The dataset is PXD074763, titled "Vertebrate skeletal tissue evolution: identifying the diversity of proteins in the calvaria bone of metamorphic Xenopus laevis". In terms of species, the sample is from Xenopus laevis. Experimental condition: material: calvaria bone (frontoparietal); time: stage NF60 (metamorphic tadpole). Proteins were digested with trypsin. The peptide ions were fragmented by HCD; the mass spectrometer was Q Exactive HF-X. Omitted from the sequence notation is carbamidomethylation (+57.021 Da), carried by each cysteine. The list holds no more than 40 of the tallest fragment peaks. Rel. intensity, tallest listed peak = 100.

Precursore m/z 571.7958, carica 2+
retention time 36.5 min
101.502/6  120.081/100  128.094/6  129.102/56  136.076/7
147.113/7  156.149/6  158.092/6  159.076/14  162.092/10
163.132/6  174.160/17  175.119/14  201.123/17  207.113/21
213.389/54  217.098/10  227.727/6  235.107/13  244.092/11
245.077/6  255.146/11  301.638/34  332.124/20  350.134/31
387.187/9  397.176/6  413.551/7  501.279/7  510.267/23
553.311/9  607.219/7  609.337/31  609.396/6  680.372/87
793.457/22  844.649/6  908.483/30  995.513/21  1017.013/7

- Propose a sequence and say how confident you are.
  * FSDIAVTSFR - 99%

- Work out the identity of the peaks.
  175.119 (y1); 510.267 (y4); 609.337 (y5); 680.372 (y6); 793.457 (y7); 908.483 (y8); 995.513 (y9); 235.107 (b2); 350.134 (b3); 158.092 (y1-NH3); 217.098 (b2-H2O); 332.124 (b3-H2O); 207.113 (a2); 201.123 (int VT); 387.187 (int SDIA); 120.081 (imm(F))

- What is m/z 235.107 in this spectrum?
  That peak, m/z 235.107, is b2: the first 2 residues (FS), charge 1+.